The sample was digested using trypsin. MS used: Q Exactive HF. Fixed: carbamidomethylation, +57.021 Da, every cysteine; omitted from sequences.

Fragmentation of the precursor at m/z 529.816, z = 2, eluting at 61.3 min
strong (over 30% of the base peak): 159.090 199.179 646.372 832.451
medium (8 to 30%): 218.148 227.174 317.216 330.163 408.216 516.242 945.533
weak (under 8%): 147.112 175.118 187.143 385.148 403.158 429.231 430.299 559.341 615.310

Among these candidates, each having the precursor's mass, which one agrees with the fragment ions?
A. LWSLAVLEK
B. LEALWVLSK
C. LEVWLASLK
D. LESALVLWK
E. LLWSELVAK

E
Matching b and y ions: 3 for A, 2 for B, 2 for C, 3 for D and 9 for E.

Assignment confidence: 99%
Assignments:
- 147.112: y1
- 218.148: y2
- 317.216: y3
- 430.299: y4
- 559.341: y5
- 646.372: y6
- 832.451: y7
- 945.533: y8
- 227.174: b2
- 408.216: y7-17(2+)
- 199.179: a2
- 330.163: int(SEL)
- 385.148: int(WSE-18)
- 403.158: int(WSE)
- 429.231: int(SELV)
- 516.242: int(LWSE)
- 159.090: immonium W